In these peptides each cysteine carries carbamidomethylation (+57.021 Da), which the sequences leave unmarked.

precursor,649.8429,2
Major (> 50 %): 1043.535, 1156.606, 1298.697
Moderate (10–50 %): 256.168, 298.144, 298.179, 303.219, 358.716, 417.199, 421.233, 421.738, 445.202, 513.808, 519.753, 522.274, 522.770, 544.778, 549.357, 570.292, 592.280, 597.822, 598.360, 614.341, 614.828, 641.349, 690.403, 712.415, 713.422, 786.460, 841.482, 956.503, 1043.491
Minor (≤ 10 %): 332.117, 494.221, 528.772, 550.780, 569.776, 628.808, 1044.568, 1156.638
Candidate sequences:
- AALSDEYFVKR 0.99
Modifications: none
Precursor error: +3.5 ppm
Share of listed intensity explained: 38%
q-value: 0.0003
Labelled peaks: 1043.535 = y8, 1156.606 = y9, 956.503 = y7, 712.415 = y5, 549.357 = y4, 570.292 = y9-NH3++, 522.274 = y8++, 421.233 = y6++, 256.168 = b3, 303.219 = y2

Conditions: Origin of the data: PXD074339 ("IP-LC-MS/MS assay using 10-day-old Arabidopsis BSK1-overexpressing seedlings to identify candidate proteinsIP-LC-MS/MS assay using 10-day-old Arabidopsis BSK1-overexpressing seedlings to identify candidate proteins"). The sample was prepared from Arabidopsis thaliana. Recorded for this sample: material: seedlings; time: 10 days; extract: anti-GFP immunoprecipitation. enzyme=trypsin. Instrument and fragmentation method: timsTOF Pro, CID.